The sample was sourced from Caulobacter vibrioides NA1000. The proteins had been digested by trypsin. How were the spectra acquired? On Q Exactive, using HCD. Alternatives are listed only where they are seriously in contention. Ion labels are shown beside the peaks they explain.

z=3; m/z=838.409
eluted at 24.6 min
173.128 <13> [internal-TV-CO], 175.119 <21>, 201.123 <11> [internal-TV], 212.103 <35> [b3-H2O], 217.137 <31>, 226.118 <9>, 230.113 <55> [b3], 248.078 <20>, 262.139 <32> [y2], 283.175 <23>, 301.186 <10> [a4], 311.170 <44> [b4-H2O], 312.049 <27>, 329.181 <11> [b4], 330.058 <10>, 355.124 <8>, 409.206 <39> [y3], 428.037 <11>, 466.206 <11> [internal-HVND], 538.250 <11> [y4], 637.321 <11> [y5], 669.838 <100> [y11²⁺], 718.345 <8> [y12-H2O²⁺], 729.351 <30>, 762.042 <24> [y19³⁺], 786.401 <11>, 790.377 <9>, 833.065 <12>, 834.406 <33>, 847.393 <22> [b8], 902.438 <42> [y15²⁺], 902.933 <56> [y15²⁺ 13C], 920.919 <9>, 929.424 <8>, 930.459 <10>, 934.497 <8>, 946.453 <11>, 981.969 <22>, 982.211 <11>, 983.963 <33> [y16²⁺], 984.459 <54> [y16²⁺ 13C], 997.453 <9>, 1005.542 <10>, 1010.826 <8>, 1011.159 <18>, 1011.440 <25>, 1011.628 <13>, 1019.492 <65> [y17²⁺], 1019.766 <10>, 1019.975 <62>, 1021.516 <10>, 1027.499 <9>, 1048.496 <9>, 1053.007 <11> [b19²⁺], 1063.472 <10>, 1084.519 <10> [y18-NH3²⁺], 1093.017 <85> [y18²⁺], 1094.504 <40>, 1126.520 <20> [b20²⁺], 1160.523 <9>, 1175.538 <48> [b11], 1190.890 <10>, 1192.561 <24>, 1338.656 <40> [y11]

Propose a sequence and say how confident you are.
GATVFAYHVNDPERYGVVEFDK
Estimated confidence: 0.99